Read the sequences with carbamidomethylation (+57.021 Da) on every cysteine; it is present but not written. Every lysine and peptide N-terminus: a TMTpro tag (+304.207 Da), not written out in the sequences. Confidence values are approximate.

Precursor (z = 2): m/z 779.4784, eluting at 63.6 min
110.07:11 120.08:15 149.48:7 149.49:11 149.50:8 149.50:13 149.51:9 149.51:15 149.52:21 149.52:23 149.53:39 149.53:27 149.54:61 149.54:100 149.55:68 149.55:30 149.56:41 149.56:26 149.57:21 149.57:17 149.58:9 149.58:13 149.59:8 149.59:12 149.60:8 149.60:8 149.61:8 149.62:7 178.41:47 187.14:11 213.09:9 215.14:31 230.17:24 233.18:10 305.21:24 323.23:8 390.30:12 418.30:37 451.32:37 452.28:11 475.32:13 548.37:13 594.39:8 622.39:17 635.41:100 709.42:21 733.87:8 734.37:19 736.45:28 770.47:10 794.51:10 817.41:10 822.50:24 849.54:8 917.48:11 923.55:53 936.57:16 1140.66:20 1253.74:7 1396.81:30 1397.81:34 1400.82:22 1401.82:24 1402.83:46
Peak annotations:
m/z 451.32: y1 +K
m/z 635.41: y3 +PS
m/z 736.45: y4 +T
m/z 849.54: y5 +L
m/z 936.57: y6 +S
m/z 1140.66: y8 +GF
m/z 418.30: b1 +L
m/z 475.32: b2 +G
m/z 622.39: b3 +F
m/z 709.42: b4 +S
m/z 822.50: b5 +L
m/z 923.55: b6 +T
m/z 390.30: a1
m/z 594.39: a3
m/z 794.51: a5
m/z 770.47: precursor-H2O++
m/z 120.08: immonium F
m/z 305.21: tag ion
First choice: LGFSLTPSK
Est. probability: 99%
Competing matches: n/a
PTMs: only the fixed ones
Formula: C60[13C]14H122N12[15N]4O19
Precursor mass error: -0.0 ppm
Matched intensity: 31%
Bonds covered: 7 of 8

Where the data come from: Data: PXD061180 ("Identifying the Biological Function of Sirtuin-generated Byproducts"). Sample organism: Homo sapiens. Digestion of the proteins employed trypsin. Instrument used: Orbitrap Fusion Lumos. Fragmentation used: HCD.